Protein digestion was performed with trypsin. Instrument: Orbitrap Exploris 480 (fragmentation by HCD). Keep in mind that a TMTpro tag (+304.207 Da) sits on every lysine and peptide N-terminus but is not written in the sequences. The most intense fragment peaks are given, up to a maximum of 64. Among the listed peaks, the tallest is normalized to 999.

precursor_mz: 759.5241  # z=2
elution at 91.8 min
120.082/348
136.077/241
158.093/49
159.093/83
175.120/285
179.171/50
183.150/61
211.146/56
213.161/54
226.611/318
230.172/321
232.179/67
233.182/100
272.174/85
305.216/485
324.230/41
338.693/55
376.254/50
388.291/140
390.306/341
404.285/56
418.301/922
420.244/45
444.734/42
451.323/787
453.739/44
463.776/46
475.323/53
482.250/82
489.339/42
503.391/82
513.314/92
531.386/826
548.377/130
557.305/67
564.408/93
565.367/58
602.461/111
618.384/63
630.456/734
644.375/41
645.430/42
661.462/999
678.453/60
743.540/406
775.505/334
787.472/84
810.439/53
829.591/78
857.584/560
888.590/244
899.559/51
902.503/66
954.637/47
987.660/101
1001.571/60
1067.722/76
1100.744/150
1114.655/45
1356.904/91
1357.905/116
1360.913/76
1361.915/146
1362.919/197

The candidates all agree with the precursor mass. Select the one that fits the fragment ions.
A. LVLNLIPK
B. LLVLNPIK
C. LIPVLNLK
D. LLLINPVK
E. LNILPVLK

B, which is LLVLNPIK.

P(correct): 0.99
Peaks accounted for:
661.46 y3
418.30 b1
531.39 b2
451.32 y1
630.46 b3
857.58 b5
305.22 intact tag
743.54 b4
390.31 a1
775.51 y4
888.59 y5
1100.74 y7
602.46 a3
987.66 y6
564.41 y2
503.39 a2
829.59 a5
1067.72 b7
183.15 internal-PI-CO
211.15 internal-PI
213.16 internal-LV
954.64 b6